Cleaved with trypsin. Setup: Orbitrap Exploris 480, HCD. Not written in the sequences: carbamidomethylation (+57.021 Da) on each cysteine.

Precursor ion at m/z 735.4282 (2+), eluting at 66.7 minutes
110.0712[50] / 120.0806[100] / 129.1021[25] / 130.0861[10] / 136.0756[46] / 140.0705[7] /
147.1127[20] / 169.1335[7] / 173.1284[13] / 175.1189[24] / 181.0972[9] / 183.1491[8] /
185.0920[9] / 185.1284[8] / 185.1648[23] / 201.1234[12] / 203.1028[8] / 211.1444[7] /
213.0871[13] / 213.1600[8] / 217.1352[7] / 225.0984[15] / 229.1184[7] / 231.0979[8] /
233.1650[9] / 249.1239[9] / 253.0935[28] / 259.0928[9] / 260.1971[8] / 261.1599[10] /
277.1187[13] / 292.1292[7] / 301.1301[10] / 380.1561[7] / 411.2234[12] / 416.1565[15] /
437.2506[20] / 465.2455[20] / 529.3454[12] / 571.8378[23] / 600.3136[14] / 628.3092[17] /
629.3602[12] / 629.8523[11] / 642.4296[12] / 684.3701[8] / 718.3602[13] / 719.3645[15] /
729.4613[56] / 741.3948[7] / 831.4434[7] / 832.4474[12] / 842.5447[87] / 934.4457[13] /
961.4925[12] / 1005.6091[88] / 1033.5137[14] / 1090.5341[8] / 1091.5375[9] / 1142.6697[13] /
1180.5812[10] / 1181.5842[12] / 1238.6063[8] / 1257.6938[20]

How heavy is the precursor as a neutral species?
With 1.00728 as the proton mass, (m/z − 1.00728) × 2 = 1468.842 Da.

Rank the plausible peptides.
1) LVDHYLSLLQLR | very high

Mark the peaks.
110.0712  imm. H
136.0756  imm. Y
173.1284  int(LS-CO)
175.1189  y1+
185.1648  a2+
201.1234  int(LS)
213.1600  b2+
225.0984  int(DH-CO)
253.0935  int(DH)
301.1301  int(HY)
416.1565  int(DHY)
437.2506  a4+
465.2455  b4+
529.3454  y4+
571.8378  y9++
600.3136  a5+
628.3092  b5+
642.4296  y5+
729.4613  y6+
741.3948  b6+
842.5447  y7+
1005.6091  y8+
1142.6697  y9+
1257.6938  y10+

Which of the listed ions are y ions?
y1, y4, y5, y6, y7, y8, y9 and y10.

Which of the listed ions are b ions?
b2, b4, b5 and b6.

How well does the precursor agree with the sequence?
The mass error is +1.1 ppm, as the calculated m/z is 735.4274.

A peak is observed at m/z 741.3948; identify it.
That peak, m/z 741.3948, is b6+: the first 6 residues (LVDHYL), charge 1+.